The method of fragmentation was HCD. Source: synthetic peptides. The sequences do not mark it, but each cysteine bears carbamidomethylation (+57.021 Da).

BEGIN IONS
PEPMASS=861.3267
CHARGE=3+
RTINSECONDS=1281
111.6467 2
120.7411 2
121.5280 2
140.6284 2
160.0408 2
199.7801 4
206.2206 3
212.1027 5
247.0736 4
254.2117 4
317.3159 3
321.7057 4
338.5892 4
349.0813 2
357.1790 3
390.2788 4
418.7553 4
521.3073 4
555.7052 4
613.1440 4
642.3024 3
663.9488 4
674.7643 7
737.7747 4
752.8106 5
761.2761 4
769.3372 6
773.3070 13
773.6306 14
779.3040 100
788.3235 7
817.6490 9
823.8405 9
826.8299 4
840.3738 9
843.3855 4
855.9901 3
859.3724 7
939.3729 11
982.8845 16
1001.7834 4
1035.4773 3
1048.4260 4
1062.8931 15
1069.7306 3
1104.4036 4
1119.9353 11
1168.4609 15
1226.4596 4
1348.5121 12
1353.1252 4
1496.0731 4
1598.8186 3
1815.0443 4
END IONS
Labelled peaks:
769.34: y6
840.37: y7 +A
1348.51: y11
674.76: y11²⁺
752.81: y13²⁺ +GV
788.32: y14²⁺ +A
823.84: y15²⁺ +A
859.37: y16²⁺ +A
939.37: y17²⁺ +C
982.88: y18²⁺ +S
1062.89: y19²⁺ +C
1119.94: y20²⁺ +N
1168.46: y21²⁺ +P
817.65: y22³⁺ +D
247.07: b2 +MD
779.30: y14-H2O²⁺
212.10: int PN
Assignment: MDPNCSCAAAGVSCTCASSCKCK
Probability: 0.99
Calculated monoisotopic mass: 2580.9616 Da | Bonds covered: 13 of 22 | Stretches of unproven order: G11-V12, S13-C16, S18-K23